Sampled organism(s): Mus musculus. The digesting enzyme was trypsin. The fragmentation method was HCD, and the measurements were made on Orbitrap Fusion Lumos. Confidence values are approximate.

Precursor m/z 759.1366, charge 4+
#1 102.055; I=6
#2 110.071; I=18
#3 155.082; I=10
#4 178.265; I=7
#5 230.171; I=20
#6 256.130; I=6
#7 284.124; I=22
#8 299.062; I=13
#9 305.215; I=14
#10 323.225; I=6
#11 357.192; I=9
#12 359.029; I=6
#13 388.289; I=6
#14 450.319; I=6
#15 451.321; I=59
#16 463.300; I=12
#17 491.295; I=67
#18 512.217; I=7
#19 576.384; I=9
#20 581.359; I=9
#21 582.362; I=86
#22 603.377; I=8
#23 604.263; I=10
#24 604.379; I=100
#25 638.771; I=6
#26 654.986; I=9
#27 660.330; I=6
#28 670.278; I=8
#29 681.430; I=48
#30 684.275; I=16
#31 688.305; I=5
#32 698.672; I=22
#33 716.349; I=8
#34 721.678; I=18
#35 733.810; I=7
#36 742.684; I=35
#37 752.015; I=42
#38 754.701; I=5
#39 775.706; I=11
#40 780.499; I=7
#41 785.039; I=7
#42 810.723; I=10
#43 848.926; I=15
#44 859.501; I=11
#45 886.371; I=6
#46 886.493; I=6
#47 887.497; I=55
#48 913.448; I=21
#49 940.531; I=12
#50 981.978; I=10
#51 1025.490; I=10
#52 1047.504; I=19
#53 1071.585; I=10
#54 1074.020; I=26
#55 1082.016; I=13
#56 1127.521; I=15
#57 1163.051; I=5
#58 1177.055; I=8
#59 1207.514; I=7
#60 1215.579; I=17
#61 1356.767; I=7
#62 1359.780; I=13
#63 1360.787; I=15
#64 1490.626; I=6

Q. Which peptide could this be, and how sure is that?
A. [TMTpro]-WLPGEPSHENNRQEDC[Carbamidomethyl]VVMK[TMTpro]
Posterior probability: 99%

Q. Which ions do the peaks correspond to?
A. 102.055 [E immonium] | 110.071 [H immonium] | 155.082 [int(PG)] | 284.124 [int(PGE)] | 305.215 [intact tag] | 451.321 [y1] | 463.300 [a1] | 491.295 [b1] | 576.384 [a2] | 582.362 [y2] | 604.379 [b2] | 654.986 [y13+++] | 660.330 [b14+++] | 681.430 [y3] | 698.672 [b15+++] | 716.349 [y15+++] | 752.015 [b16+++] | 780.499 [y4] | 785.039 [b17+++] | 810.723 [y18+++] | 848.926 [y11++] | 859.501 [a5] | 887.497 [b5] | 913.448 [y12++] | 940.531 [y5] | 981.978 [y13++] | 1025.490 [y14++] | 1047.504 [b15++] | 1071.585 [b7] | 1074.020 [y15++] | 1127.521 [b16++] | 1177.055 [b17++] | 1215.579 [y18++]

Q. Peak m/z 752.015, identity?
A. The peak at m/z 752.015 is assigned to b16+++, which represents the first 16 residues (WLPGEPSHENNRQEDC), charge 3+.